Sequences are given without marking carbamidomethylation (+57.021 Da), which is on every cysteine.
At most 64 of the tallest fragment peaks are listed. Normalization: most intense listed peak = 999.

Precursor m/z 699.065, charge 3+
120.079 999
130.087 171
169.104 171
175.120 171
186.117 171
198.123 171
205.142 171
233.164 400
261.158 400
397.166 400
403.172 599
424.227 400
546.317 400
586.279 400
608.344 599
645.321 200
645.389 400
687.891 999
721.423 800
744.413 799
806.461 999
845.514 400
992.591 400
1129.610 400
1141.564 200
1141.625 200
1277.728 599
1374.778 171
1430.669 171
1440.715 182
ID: LFYLALPPSTFTVVASQLK, very high, 99%
PTMs: none
Monoisotopic mass: 2094.1765 Da
Bond coverage: 9 of 18
Fragment ions:
- 120.079: immonium F
- 130.087: y1-17
- 186.117: y3-17^2+
- 233.164: a2
- 261.158: b2
- 424.227: b3
- 546.317: y5
- 608.344: b5
- 645.389: y6
- 687.891: y13^2+
- 721.423: b6
- 744.413: y14^2+
- 845.514: y8
- 992.591: y9
- 1277.728: y12
- 1374.778: y13

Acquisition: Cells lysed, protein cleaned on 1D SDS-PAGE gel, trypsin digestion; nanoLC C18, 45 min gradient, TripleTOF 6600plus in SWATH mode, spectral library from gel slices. Digestion of the proteins employed trypsin. Which instrument? TripleTOF 6600+.